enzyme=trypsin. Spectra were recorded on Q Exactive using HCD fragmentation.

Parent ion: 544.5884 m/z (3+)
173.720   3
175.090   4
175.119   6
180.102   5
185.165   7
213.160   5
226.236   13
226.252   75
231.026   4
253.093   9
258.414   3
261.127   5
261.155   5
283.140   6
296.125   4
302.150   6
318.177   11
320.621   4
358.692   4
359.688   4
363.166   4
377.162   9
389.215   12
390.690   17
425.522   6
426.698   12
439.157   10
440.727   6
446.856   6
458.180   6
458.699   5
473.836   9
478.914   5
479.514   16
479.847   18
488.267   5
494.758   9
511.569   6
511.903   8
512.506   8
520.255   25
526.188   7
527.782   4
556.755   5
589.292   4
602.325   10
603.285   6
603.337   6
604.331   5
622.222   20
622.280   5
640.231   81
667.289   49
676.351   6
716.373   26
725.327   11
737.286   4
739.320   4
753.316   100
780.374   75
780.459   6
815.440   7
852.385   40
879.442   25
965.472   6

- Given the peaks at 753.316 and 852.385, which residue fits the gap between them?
  Difference 99.069, in line with valine (V) (residue mass 99.068).

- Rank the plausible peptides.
  DHADSNIVIM[+15.9949]MAGNK, 0.99

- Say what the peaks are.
  185.17 (int IV-CO); 213.16 (int IV); 253.09 (b2); 261.13 (int IM[+15.9949]); 261.16 (y2); 318.18 (y3); 320.62 (b6^2); 358.69 (y7-CH4SO^2); 377.16 (b7^2); 389.22 (y4); 390.69 (y7^2); 426.70 (b8^2); 439.16 (b4); 520.26 (y5); 526.19 (b5); 556.76 (b10^2); 622.22 (b6-H2O); 622.28 (b11^2); 640.23 (b6); 667.29 (y6); 716.37 (y7-CH4SO); 753.32 (b7); 780.37 (y7); 815.44 (y8-CH4SO); 852.39 (b8); 879.44 (y8); 965.47 (b9)